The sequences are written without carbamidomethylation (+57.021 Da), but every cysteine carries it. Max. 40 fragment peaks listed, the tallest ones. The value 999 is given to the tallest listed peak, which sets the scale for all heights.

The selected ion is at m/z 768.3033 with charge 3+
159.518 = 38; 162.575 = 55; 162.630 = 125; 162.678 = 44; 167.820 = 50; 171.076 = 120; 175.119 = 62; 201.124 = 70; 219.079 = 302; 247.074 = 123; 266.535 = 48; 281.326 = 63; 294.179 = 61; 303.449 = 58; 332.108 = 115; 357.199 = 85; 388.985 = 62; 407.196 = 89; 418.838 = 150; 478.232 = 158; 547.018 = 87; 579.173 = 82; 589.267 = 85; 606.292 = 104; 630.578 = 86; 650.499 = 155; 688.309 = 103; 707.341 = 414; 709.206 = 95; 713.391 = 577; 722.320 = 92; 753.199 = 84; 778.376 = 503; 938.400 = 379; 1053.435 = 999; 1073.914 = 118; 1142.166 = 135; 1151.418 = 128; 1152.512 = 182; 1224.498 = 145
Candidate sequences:
1. DMSEDMQQDAVDCATQAMEK - 99%
Formula: C88H143N25O39S4; Error: +1.0 ppm; Share of listed intensity explained: 57%; Precursor neutral mass: 2301.888 Da; Residues the ladder does not order: D1-M2, S3-M6, Q7-A10, M18-K20
Ion assignments: 1053.435 (y_9); 778.376 (y_7); 707.341 (y_6); 938.400 (y_8); 219.079 (a_2); 1152.512 (y_10); 478.232 (y_4); 1151.418 (b_10); 247.074 (b_2); 332.108 (internal-SED); 606.292 (y_5); 709.206 (b_6); 407.196 (y_3); 589.267 (y_5-17)

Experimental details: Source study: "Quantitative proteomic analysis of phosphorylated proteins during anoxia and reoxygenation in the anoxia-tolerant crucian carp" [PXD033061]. The origin of the sample is Carassius carassius. Sample conditions: material: brain; extract: phosphopeptides (TiO2 enrichment). The proteins had been digested by trypsin. MS/MS acquired on Q Exactive.